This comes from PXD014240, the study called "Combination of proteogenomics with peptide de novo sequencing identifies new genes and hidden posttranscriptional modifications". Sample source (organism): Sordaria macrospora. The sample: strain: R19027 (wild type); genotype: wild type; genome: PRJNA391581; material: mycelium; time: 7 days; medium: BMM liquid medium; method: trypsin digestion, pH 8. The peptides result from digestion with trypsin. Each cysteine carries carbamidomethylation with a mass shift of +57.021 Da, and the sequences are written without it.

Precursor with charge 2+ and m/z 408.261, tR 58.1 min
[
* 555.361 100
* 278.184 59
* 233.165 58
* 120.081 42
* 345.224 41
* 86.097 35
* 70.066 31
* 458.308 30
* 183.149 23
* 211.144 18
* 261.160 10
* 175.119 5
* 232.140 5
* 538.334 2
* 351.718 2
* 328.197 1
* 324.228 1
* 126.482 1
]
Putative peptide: LFPLIGR
Certainty: 50%
Also possible: LFPIIGR, 50%
I/L variants: identical fragment masses.
Ions assigned for the leading candidate:
[
* 555.361 100 (y5+)
* 278.184 59 (y5++)
* 233.165 58 (a2+)
* 120.081 42 (imm(F))
* 345.224 41 (y3+)
* 86.097 35 (imm(L/I))
* 70.066 31 (imm(P))
* 458.308 30 (y4+)
* 183.149 23 (internal PL-CO)
* 211.144 18 (internal PL)
* 261.160 10 (b2+)
* 175.119 5 (y1+)
* 232.140 5 (y2+)
* 538.334 2 (y5-NH3+)
* 351.718 2 (y6++)
* 328.197 1 (y3-NH3+)
* 324.228 1 (internal PLI)
* 126.482 1 (?)
]